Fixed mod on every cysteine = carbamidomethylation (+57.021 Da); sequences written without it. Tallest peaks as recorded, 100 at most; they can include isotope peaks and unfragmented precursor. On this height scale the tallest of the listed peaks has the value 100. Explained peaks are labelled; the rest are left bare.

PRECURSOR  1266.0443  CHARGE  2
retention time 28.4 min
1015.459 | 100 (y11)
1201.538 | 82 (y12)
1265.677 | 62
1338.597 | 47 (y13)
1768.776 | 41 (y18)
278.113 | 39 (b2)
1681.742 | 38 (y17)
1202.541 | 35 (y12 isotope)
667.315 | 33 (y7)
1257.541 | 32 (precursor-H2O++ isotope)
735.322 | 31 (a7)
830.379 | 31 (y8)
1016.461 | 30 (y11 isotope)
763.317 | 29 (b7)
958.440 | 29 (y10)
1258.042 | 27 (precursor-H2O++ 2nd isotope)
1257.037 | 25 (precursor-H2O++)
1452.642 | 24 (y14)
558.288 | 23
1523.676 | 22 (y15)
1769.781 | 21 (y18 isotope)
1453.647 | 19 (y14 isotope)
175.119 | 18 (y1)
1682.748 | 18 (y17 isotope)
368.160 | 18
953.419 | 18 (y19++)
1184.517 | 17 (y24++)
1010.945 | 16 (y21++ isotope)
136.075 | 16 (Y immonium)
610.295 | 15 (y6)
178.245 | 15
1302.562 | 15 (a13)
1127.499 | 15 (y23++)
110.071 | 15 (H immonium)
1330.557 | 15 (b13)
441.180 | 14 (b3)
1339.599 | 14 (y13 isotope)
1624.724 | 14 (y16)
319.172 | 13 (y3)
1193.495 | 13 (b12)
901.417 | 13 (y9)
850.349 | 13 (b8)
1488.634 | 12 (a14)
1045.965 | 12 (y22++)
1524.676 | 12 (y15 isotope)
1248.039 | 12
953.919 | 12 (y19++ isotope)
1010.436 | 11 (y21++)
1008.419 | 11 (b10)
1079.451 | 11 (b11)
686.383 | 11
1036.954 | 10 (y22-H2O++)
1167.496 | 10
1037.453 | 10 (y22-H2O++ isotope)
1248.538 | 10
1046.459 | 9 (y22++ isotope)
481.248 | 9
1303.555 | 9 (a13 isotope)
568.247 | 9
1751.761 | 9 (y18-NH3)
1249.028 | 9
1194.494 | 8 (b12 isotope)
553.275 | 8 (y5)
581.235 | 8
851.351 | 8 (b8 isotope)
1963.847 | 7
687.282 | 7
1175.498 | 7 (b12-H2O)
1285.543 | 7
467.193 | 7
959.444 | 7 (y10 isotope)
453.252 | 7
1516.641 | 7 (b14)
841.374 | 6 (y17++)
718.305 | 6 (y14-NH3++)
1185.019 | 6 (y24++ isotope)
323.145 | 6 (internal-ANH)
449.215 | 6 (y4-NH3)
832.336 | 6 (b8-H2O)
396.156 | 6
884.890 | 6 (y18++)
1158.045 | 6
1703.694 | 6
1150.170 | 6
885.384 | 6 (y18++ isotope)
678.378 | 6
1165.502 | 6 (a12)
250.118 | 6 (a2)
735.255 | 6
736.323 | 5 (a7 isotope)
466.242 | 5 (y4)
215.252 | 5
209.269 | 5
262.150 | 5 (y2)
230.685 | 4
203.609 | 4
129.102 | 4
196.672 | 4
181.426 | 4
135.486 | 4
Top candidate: YNYAGGHSGTANHWGGAYGGSFGSR, probability 0.99
Mods: none
Formula: C111H147N35O35
Precursor error: -2.3 ppm
Explained intensity: 81%
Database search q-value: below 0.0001
Measured neutral mass: 2530.074 Da

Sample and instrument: The sample material stems from Prevotella intermedia ATCC 25611 = DSM 20706. The sample: strain: ATCC 25611; medium: brain-heart infusion and tryptic soy broth with hemin, vitamin K and cysteine; time: 24 h growth. The proteins were cleaved with trypsin. The instrument was Orbitrap Fusion Lumos.